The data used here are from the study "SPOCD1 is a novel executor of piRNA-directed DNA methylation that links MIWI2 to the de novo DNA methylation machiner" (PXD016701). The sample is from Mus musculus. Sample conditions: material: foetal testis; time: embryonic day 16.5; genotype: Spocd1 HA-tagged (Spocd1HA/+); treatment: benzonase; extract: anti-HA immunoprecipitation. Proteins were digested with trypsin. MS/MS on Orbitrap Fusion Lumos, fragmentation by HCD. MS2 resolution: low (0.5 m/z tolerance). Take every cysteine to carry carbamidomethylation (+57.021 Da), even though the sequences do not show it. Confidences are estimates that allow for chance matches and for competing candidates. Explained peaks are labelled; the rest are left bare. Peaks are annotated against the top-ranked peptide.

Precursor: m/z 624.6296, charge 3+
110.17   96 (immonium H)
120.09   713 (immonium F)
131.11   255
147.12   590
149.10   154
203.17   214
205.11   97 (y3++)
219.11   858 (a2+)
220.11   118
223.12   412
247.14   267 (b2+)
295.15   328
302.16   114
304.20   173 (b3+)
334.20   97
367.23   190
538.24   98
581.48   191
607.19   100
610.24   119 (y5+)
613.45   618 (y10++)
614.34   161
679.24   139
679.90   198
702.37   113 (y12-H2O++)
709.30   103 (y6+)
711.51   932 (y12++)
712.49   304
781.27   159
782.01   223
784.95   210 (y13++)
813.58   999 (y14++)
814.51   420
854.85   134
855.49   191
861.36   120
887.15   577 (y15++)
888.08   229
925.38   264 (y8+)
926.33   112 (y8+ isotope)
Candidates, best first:
#1 VFGFPVHYTDVSNM[Oxidation]SR (prob. 0.99)
Modifications: oxidation on M14
Formula: C84H122N22O25S
Calculated monoisotopic mass: 1870.8672 Da
Cleavages seen: 9 of 15
Precursor neutral mass: 1870.867 Da
Residues whose order the peaks leave open: P5-V6, H7-Y8, T9-D10, S12-N13, M14-R16